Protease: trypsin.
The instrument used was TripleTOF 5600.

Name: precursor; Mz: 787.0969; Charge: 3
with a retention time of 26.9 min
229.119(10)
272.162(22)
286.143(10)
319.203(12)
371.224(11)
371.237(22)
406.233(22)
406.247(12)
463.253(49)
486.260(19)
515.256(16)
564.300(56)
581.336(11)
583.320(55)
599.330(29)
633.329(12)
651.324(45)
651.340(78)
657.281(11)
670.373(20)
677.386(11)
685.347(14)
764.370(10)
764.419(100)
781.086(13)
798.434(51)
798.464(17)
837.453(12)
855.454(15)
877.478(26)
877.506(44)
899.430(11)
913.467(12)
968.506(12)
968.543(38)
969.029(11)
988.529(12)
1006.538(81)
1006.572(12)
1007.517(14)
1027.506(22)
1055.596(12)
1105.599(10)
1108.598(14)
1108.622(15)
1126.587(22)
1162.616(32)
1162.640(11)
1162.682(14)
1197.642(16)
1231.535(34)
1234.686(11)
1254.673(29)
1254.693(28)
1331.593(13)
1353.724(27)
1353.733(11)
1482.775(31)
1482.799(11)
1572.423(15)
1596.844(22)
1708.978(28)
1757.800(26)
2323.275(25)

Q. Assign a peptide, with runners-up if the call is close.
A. {"TGLVDLAQGLSAAGVEIISTGSTAK": "confident, 99%"}

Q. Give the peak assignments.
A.
764.419 y8
1006.538 y10
564.300 y6
798.434 b8
463.253 y5
651.324 y7
877.506 y9
968.543 b10
1482.775 b16
1254.673 b14
599.330 b6
1708.978 b18
406.233 y4
272.162 b3
670.373 b7
486.260 b5
1197.642 b13
855.454 b9
1108.598 b12-H2O
781.086 prec-H2O+++
837.453 b9-H2O
633.329 y7-H2O
988.529 y10-H2O
319.203 y3
371.224 b4
1162.640 y12
1353.733 b15
581.336 b6-H2O
1105.599 y11
229.119 int DL
286.143 int GVE

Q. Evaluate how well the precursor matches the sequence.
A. The calculated value is m/z 787.0953, and the resulting error is +2.0 ppm.

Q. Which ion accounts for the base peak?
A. Assignment for m/z 764.419: y8, i.e. the last 8 residues (ISTGSTAK), charge 1+.

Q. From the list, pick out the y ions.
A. y3, y4, y5, y6, y7, y8, y9, y10, y11 and y12.